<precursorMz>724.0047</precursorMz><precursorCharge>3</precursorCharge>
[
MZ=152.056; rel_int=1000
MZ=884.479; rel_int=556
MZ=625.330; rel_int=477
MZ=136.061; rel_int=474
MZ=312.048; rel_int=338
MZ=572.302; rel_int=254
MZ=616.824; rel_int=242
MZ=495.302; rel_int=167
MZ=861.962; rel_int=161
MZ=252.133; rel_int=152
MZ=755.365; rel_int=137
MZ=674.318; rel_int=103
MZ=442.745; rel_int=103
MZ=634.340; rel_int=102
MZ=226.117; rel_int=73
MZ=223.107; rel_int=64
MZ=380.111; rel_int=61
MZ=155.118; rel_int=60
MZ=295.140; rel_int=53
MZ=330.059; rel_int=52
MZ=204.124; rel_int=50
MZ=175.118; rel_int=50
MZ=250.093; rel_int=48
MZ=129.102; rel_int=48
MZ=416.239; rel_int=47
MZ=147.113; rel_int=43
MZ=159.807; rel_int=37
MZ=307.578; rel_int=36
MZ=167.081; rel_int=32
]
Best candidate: S(+79.97)LS(+79.97)PQLLQQMPSKPEGAAK (prob. 0.60)
Measured neutral mass: 2168.992 Da
Interpreted peaks: 884.479 = y9, 572.302 = y6, 861.962 = y16++, 442.745 = y9++, 129.102 = y1-H2O, 147.113 = y1

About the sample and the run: The biological source of the sample is Homo sapiens. Conditions of this sample: material: cancer cell line. Proteolytic enzyme: trypsin. Acquired on Q Exactive Plus.